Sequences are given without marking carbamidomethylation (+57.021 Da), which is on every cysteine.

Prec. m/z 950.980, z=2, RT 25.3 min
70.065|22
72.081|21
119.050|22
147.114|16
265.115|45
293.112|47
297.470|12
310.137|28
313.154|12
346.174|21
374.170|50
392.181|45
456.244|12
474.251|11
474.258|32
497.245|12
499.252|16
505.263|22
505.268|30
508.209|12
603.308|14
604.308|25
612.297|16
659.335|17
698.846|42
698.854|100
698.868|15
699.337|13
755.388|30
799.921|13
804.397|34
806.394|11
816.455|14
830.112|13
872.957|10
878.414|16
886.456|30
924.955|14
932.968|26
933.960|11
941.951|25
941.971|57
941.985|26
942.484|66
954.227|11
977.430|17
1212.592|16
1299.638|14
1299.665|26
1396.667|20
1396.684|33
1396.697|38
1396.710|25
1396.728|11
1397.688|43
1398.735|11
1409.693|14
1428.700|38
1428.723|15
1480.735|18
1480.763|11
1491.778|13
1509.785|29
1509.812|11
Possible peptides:
1. EYVLPSFEVIVEPTEK + a sodium ion in place of a proton (+21.982 Da) (site open) (prob. 90%)
Source protein: Complement C3 (C3, P01024); Protein positions: 226-241; Organism: Homo sapiens; Measured neutral mass: 1899.945 Da
Matched peaks:
ion	m/z
y12^2	698.854
precursor-NH3^2	942.484
precursor-H2O^2	941.971
b3-H2O	374.170
b2	293.112
a2	265.115
b3	392.181
y12	1396.697
y4	474.258
y13^2	755.388
y15^2	886.456
b4	505.268
y13	1509.785
imm P	70.065
imm V	72.081
y1	147.114
y10	1212.592
y11	1299.638
b12-H2O	1409.693
y5	603.308
y13-H2O	1491.778
y4-H2O	456.244

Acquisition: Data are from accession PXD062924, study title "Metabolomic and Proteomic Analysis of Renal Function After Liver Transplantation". Origin (species): Homo sapiens. The sample: run type: pooled QC; method: iterative MS/MS, 8 µl injection, HSA/immunoglobulin depleted. The sample was digested using trypsin. Which fragmentation method? CID.